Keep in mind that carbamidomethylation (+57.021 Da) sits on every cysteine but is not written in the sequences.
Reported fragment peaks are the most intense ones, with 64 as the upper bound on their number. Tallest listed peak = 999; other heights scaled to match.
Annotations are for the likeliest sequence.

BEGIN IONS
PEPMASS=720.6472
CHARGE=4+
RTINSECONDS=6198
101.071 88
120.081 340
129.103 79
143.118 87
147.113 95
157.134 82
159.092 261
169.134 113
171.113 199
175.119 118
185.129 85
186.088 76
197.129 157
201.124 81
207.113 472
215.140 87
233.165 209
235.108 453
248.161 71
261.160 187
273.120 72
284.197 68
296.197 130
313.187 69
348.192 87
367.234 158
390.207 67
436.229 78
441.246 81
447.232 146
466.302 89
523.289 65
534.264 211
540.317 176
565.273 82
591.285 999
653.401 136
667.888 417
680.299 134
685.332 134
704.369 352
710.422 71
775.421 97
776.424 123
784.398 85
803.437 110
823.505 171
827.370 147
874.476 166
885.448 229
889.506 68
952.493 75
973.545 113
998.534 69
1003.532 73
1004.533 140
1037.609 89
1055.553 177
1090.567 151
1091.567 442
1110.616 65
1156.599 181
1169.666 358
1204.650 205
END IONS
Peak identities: y1 +R at 175.119 | y4 +GGT at 390.207 | y5 +G at 447.232 | y6 +S at 534.264 | y7 +G at 591.285 | y8 +L at 704.369 | y9 +V at 803.437 | y10 +A at 874.476 | y11 +V at 973.545 | y13 +PV at 1169.666 | b2 +AL at 185.129 | b3 +Q at 313.187 | b4 +Q at 441.246 | b5 +V at 540.317 | b6 +L at 653.401 | b7 +G at 710.422 | b8 +L at 823.505 | b11 +SEA at 1110.616 | b5-NH3 at 523.289 | a2 at 157.134 | internal SGQ at 273.120 | internal LGL at 284.197 | internal VPV at 296.197 | internal PVVA at 367.234 | internal PVVAV at 466.302 | imm Q at 101.071
Peptide: ALQQVLGLSEALDSGQVPVVAVLGSGGGTR picked at isotope +1 (90%)
PTMs: none
Elemental formula: C124H212N36O42
Explained intensity: 40%
Protein: Cytosolic phospholipase A2 zeta (PLA2G4F, Q68DD2)
Protein's organism: Homo sapiens
Residues the ladder does not order: A1-L2, S9-A11, L12-V17, P18-V19, G27-T29

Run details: Source organism: Homo sapiens. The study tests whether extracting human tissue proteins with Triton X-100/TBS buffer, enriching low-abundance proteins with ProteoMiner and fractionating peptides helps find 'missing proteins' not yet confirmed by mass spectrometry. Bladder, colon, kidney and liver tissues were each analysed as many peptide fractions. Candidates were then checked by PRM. Sample details: material: bladder tissue; method: LC-MS/MS, Q Exactive HF. enzyme=trypsin. MS2 fragmentation method: HCD.